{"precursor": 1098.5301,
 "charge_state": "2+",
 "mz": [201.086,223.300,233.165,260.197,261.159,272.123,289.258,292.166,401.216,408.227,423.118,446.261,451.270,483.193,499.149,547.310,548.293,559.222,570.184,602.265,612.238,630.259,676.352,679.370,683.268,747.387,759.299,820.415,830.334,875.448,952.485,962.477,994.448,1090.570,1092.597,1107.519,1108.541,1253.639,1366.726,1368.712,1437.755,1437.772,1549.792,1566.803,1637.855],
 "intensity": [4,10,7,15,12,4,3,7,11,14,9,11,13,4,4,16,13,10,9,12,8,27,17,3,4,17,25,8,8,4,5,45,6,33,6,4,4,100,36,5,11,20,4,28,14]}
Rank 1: FLFC[+47.9847]AEAIYKSQAETGEIK (90%)
PTMs: trioxidation on C4
Formula: C98H150N22O33S
Monoisotopic mass: 2195.0456 Da
Precursor mass error: +0.0 ppm
Intensity explained: 79%
Cleavages seen: 15 of 18
Protein's organism: Arabidopsis thaliana
Precursor neutral mass: 2195.046 Da
Order not fixed by the main ion series: F1-L2, G16-E17, I18-K19
Peak annotations:
mz,ion
260.197,y2
446.261,y4
547.310,y5
676.352,y6
747.387,y7
875.448,y8
962.477,y9
1090.570,y10
1253.639,y11
1366.726,y12
1437.755,y13
1566.803,y14
1637.855,y15
261.159,b2
408.227,b3
559.222,b4
630.259,b5
759.299,b6
830.334,b7
1549.792,y14-NH3
233.165,a2
602.265,a5
201.086,int AE
272.123,int AEA
292.166,int YK
423.118,int C[+47.9847]AEA
483.193,int LFC[+47.9847]A
499.149,int FC[+47.9847]AE

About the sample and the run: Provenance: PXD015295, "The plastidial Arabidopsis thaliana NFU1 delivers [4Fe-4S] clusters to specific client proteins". Source species: Arabidopsis thaliana. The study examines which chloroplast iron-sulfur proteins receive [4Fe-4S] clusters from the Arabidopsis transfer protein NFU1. The sample: material: seedlings; time: 14 days; extract: anti-GFP co-immunoprecipitate. Digest: trypsin. Data were collected on Q Exactive. Peaks come from MaxQuant's processed lists, in which most multiply charged fragments are given as 1+.